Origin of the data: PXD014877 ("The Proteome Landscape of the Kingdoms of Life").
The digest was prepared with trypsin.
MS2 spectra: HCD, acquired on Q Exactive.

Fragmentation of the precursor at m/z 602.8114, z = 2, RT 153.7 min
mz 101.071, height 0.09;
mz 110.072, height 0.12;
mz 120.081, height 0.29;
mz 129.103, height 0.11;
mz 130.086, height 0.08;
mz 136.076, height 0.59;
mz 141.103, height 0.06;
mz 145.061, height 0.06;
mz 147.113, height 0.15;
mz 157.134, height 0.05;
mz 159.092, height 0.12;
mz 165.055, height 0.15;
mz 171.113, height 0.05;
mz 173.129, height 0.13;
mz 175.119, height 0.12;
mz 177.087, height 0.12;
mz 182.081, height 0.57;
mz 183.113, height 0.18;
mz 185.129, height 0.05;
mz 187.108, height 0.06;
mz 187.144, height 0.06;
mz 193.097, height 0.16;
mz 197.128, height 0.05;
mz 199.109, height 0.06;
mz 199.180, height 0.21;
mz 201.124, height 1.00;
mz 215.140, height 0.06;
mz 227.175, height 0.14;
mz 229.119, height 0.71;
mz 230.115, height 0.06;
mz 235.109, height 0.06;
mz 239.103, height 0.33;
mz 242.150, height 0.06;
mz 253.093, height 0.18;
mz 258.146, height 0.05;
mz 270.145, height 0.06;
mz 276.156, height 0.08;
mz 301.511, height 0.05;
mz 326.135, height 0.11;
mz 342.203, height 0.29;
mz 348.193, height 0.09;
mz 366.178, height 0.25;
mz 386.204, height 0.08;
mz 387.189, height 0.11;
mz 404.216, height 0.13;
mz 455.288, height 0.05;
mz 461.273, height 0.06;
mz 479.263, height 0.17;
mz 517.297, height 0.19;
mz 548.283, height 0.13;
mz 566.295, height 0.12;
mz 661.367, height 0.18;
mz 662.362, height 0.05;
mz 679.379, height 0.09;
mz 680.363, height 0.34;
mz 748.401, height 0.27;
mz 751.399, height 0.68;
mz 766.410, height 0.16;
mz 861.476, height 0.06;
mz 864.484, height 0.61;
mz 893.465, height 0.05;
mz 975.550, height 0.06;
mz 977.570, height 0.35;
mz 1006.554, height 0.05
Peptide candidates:
#1 DHLLSLSLSGY: 0.70
#2 DHLLSISLSGY: 0.30
Leucine and isoleucine cannot be told apart here.
Assigned peaks for the first candidate:
- immonium H, 110.07
- immonium Y, 136.08
- y1, 182.08
- y2, 239.10
- b2, 253.09
- int. LSG, 258.15
- y3, 326.14
- b3, 366.18
- b4, 479.26
- b5-H2O, 548.28
- b5, 566.30
- b6-H2O, 661.37
- b6, 679.38
- b7-H2O, 748.40
- b7, 766.41
- b8-H2O, 861.48